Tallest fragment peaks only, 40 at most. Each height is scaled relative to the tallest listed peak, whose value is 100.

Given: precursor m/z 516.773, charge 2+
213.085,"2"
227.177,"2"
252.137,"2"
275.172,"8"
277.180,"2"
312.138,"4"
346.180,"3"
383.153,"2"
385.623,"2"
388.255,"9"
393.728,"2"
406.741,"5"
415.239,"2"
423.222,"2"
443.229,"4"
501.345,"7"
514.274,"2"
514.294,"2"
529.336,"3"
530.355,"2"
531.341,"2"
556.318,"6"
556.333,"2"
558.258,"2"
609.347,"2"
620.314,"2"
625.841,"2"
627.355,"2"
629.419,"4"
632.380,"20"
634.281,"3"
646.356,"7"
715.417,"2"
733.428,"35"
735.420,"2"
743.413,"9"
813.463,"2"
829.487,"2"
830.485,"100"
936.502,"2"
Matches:
- SDPTMIIAGK 0.99
Mods: none | Chemical formula: C44H77N11O15S | Calculated monoisotopic mass: 1031.5321 Da | Intensity explained: 74% | Bond coverage: 6 of 9 | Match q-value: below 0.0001 | From protein: Iron compound ABC transporter, periplasmic iron compound-binding protein (BruAb2_0476, Q578N6) | Location: 268-277 | Taxon: Brucella abortus | Residues whose order the peaks leave open: S1-D2, A8-K10
Marked peaks:
213.085,"2" "unknown"
227.177,"2" "internal-II"
252.137,"2" "unknown"
275.172,"8" "y3"
277.180,"2" "unknown"
312.138,"4" "unknown"
346.180,"3" "internal-TMI"
383.153,"2" "b4-H2O"
385.623,"2" "unknown"
388.255,"9" "y4"
393.728,"2" "unknown"
406.741,"5" "y8-H2O++"
415.239,"2" "unknown"
423.222,"2" "unknown"
443.229,"4" "unknown"
501.345,"7" "y5"
514.274,"2" "unknown"
514.294,"2" "unknown"
529.336,"3" "unknown"
530.355,"2" "unknown"
531.341,"2" "unknown"
556.318,"6" "internal-PTMII"
556.333,"2" "unknown"
558.258,"2" "unknown"
609.347,"2" "unknown"
620.314,"2" "unknown"
625.841,"2" "unknown"
627.355,"2" "internal-PTMIIA"
629.419,"4" "unknown"
632.380,"20" "y6"
634.281,"3" "unknown"
646.356,"7" "unknown"
715.417,"2" "y7-H2O"
733.428,"35" "y7"
735.420,"2" "unknown"
743.413,"9" "unknown"
813.463,"2" "y8-NH3"
829.487,"2" "unknown"
830.485,"100" "y8"
936.502,"2" "unknown"

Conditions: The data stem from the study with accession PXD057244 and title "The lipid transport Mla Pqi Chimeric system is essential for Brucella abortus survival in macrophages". The biological source of the sample is Brucella abortus. Peptides were produced with trypsin as the protease. Instrument | timsTOF Pro.